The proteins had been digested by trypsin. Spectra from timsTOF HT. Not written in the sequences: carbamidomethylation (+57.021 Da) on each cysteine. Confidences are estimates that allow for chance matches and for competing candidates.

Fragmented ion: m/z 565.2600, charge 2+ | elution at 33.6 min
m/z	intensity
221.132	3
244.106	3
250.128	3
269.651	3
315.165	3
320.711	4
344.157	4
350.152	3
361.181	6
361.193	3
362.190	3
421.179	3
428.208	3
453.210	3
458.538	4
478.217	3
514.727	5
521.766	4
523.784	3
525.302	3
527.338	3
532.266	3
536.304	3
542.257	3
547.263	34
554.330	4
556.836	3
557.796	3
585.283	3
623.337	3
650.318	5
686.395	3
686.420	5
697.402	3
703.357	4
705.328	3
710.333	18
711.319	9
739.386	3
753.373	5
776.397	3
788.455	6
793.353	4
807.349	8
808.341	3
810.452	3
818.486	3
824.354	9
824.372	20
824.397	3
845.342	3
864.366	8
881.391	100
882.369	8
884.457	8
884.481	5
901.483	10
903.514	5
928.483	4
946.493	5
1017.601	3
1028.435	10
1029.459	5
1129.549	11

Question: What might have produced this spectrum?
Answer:
#1 TFGNYWGER (confidence 99%)

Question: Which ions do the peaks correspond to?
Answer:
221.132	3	a2
244.106	3	int. WG
250.128	3	?
269.651	3	?
315.165	3	?
320.711	4	?
344.157	4	y3-NH3
350.152	3	int. YW
361.181	6	y3
361.193	3	?
362.190	3	?
421.179	3	?
428.208	3	?
453.210	3	?
458.538	4	?
478.217	3	?
514.727	5	y8²⁺
521.766	4	?
523.784	3	?
525.302	3	?
527.338	3	?
532.266	3	?
536.304	3	?
542.257	3	?
547.263	34	y4
554.330	4	?
556.836	3	?
557.796	3	?
585.283	3	?
623.337	3	?
650.318	5	?
686.395	3	?
686.420	5	?
697.402	3	?
703.357	4	?
705.328	3	?
710.333	18	y5
711.319	9	?
739.386	3	?
753.373	5	?
776.397	3	?
788.455	6	?
793.353	4	?
807.349	8	y6-NH3
808.341	3	b7-H2O
810.452	3	?
818.486	3	?
824.354	9	?
824.372	20	y6
824.397	3	?
845.342	3	?
864.366	8	y7-NH3
881.391	100	y7
882.369	8	?
884.457	8	?
884.481	5	?
901.483	10	?
903.514	5	?
928.483	4	?
946.493	5	?
1017.601	3	?
1028.435	10	?
1029.459	5	?
1129.549	11	?